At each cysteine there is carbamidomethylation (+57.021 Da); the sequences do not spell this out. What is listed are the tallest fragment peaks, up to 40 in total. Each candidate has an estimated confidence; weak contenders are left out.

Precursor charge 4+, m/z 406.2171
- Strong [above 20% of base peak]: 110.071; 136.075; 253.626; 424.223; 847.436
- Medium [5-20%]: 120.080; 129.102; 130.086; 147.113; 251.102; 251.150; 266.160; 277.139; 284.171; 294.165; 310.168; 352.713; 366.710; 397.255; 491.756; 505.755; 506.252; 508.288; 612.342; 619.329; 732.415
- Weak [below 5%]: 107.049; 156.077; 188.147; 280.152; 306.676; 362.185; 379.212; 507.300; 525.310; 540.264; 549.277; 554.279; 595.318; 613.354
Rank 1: HRPDLLDYSQLHK (prob. 99%)
Formula: C72H112N22O21
Annotated peaks:
110.071 → imm(H)
129.102 → y1-18
130.086 → y1-17
136.075 → imm(Y)
147.113 → y1
251.102 → int(YS)
251.150 → int(LH)
253.626 → b4^2
266.160 → y2-18
277.139 → b2-17
284.171 → y2
294.165 → b2
306.676 → y5^2
310.168 → b5^2
366.710 → b6^2
397.255 → y3
424.223 → b7^2
505.755 → b8^2
507.300 → y4-18
508.288 → y4-17
525.310 → y4
540.264 → b9-18^2
554.279 → int(PDLLD)
595.318 → y5-17
612.342 → y5
619.329 → b5
732.415 → b6
847.436 → b7

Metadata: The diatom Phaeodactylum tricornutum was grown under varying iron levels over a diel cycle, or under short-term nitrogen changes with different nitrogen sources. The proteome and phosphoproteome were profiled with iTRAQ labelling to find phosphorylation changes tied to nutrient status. The sample: organism: Phaeodactylum tricornutum; material: cells. The proteins underwent trypsin digestion. Run on LTQ Orbitrap Velos.